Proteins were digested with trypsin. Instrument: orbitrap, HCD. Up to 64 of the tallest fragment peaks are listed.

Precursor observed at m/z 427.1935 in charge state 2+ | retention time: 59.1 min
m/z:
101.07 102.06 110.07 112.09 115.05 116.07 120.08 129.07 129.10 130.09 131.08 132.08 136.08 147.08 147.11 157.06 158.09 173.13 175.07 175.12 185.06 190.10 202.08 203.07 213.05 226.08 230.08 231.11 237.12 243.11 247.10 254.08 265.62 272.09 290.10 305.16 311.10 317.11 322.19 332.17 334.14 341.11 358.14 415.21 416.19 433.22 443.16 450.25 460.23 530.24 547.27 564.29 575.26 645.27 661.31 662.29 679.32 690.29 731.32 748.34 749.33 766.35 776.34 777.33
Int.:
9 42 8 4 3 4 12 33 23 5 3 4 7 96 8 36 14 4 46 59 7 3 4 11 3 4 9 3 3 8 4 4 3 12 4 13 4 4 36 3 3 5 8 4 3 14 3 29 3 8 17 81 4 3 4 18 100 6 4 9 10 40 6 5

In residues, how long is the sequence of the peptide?
Number of residues: 7.

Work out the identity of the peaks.
ion	m/z
y5	679.32
a2	147.08
y4	564.29
y1	175.12
b2	175.07
y6	766.35
y2	322.19
b2-H2O	157.06
y3	450.25
y5-NH3	662.29
y4-NH3	547.27
y1-NH3	158.09
y3-NH3	433.22
y2-NH3	305.16
immonium F	120.08
b3-H2O	272.09
internal SD	203.07
y6-NH3	749.33
immonium Q	101.07
y6-H2O	748.34
internal DN	230.08
internal NQ	243.11
internal DNQ	358.14
internal SD-H2O	185.06
y5-H2O	661.31
immonium R-NH3	112.09
internal DN-CO	202.08
internal SDN	317.11
b3	290.10

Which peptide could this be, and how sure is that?
1. SSDNQFR, very strong, 99%